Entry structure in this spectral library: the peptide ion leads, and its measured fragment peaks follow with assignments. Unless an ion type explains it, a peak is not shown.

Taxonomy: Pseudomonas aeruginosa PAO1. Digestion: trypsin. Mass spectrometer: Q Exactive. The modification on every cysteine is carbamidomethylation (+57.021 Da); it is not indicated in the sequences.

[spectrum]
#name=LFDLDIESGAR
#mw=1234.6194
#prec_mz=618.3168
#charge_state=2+
MZ | intensity | ion
----- | ----- | -----
86.097 | 78 | imm. L/I
112.087 | 2 | imm. R-NH3
120.081 | 68 | imm. F
157.109 | 2 | y1-H2O
158.092 | 7 | y1-NH3
175.119 | 24 | y1
201.123 | 8 | int DL-CO
229.118 | 6 | int DL
233.165 | 80 | a2
235.108 | 2 | int FD-CO
261.159 | 23 | b2
263.102 | 10 | int FD
303.177 | 5 | y3
373.182 | 2 | y4-NH3
376.186 | 47 | b3
390.208 | 17 | y4
491.215 | 6 | int FDLD
519.253 | 24 | y5
604.297 | 2 | b5
632.336 | 42 | y6
747.363 | 62 | y7
860.447 | 38 | y8
975.473 | 100 | y9
1122.544 | 18 | y10
Confidence in the match: almost certain, 99%